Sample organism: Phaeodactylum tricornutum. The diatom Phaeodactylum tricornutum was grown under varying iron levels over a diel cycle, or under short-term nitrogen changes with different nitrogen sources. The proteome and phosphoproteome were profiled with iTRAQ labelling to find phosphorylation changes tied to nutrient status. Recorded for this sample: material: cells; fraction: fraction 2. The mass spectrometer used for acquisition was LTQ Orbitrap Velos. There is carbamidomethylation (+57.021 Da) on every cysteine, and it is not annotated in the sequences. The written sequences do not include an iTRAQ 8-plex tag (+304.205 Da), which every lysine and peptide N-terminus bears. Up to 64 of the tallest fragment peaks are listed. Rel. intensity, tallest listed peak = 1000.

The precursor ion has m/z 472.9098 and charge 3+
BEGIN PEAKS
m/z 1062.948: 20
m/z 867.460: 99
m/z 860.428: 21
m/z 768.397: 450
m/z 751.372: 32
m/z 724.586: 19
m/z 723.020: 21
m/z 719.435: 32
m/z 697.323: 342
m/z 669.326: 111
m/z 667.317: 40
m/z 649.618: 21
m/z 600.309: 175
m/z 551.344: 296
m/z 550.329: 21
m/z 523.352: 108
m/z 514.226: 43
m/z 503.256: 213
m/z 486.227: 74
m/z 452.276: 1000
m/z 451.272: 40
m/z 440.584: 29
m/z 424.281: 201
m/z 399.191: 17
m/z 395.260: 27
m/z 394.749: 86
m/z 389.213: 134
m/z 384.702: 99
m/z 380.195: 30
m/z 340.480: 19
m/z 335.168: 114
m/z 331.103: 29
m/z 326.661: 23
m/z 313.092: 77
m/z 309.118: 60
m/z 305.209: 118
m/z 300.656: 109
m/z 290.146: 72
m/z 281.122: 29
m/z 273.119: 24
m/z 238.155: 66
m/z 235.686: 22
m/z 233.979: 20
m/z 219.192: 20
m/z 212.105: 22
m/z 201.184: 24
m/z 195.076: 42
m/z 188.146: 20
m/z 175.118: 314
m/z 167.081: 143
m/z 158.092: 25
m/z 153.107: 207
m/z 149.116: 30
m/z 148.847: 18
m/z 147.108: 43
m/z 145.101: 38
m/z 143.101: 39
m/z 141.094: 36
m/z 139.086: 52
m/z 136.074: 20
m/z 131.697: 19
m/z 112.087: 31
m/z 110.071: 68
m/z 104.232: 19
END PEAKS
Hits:
1) FVVS[+79.9663]PNVDR: 99%
Chemical formula: C53[13C]7H98N16[15N]O20P; Monoisotopic mass: 1415.7117 Da; Bonds covered: 7 of 8; Residues whose order the peaks leave open: V3-S4
Annotated peaks: 112.087 = immonium R-NH3; 158.092 = y1-NH3; 175.118 = y1; 212.105 = internal PN; 273.119 = y2-NH3; 290.146 = y2; 300.656 = y5++; 305.209 = tag ion; 335.168 = y6-H3PO4++; 384.702 = y7-H3PO4++; 389.213 = y3; 424.281 = a1; 452.276 = b1; 486.227 = y4-NH3; 503.256 = y4; 523.352 = a2; 551.344 = b2; 600.309 = y5; 669.326 = y6-H3PO4; 719.435 = b4-H3PO4; 768.397 = y7-H3PO4; 867.460 = y8-H3PO4